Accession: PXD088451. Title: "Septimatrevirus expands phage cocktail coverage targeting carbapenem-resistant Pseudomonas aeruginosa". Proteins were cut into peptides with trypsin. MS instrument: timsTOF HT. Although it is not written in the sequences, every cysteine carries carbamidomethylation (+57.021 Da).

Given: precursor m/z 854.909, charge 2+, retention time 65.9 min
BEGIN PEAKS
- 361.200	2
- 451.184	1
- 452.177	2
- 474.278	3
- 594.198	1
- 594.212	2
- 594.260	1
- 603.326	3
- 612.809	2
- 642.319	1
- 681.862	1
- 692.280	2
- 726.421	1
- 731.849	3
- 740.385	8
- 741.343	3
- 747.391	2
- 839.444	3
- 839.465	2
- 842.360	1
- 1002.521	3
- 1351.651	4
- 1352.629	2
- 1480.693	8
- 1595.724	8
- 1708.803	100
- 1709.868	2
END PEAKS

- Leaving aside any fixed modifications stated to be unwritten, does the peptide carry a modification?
  The answer is no.

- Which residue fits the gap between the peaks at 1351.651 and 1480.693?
  Taking the difference yields 129.042, in agreement with glutamate (E), residue mass 129.043.

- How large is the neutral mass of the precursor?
  First m/z − 1.00728, then × 2: 1707.803 Da.

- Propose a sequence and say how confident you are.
  LDEEGYYVHEIWR
Estimated probability: 0.99

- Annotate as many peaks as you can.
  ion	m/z
y2	361.200
y4	603.326
y11-18^2	731.849
y5	740.385
y6	839.465
y7	1002.521
y10	1351.651
y11	1480.693
y12	1595.724
prec	1708.803